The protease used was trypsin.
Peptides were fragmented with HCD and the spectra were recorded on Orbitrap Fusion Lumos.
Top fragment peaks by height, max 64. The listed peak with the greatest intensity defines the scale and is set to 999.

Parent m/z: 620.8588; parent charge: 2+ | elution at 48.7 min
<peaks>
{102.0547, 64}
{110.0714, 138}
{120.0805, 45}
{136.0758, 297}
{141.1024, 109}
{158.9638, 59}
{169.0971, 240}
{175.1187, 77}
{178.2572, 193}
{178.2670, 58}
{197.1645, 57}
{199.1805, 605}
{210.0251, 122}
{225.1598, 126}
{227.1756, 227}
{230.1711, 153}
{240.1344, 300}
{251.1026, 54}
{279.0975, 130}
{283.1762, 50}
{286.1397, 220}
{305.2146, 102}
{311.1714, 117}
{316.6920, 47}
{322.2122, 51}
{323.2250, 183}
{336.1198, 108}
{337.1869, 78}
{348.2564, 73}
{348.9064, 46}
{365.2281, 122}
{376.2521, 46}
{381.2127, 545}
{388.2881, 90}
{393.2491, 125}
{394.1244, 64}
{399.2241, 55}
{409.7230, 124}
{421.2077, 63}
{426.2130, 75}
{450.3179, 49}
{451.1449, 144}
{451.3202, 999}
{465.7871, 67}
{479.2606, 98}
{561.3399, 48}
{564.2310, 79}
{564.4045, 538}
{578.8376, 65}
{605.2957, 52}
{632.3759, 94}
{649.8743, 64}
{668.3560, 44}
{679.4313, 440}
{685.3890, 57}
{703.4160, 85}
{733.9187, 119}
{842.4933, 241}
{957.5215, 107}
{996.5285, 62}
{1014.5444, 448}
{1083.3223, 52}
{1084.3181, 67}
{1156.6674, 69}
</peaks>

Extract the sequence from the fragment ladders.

The precursor ion at m/z 620.8588 carries charge 2+, so its neutral mass is 1239.703 Da.

y ladder as read from the C-terminus, with water plus a proton (19.018) as the base:
y1 451.3202: +432.3024 = K(+304.21)
y2 564.4045: +113.0843 = L/I
y3 679.4313: +115.0268 = D
y4 842.4933: +163.0620 = Y
y5 957.5215: +115.0282 = D
y6 1014.5444: +57.0229 = G
Step from the last y ion to MH+: 226.17 = maybe L/I + L/I

The b series goes from the N-terminus, and its starting value is a proton (1.007):
b2 227.1756: +226.1683 = maybe L/I + L/I
b4 399.2241: +172.0485 = a gap that fits D + G (order open)

These singly charged ions give only part of the sequence: [226.1683 Da]GDYDLK(+304.21). L stands for leucine or isoleucine, which have the same mass.

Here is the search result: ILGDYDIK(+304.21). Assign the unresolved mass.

Gap 226.1683 -> IL (226.168)
Its calculated mass is 1239.704 Da, and the precursor gives 1239.703.

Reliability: 99%
Peaks accounted for: {"136.08": "imm Y", "199.18": "a2", "227.18": "b2", "251.10": "int DY-CO", "279.10": "int DY", "286.14": "int LGD", "305.21": "cleaved tag", "336.12": "int GDY", "381.21": "b4-H2O", "394.12": "int DYD", "399.22": "b4", "451.14": "int GDYD", "451.32": "y1", "479.26": "y5^2+", "564.40": "y2", "679.43": "y3", "842.49": "y4", "957.52": "y5", "996.53": "y6-H2O", "1014.54": "y6"}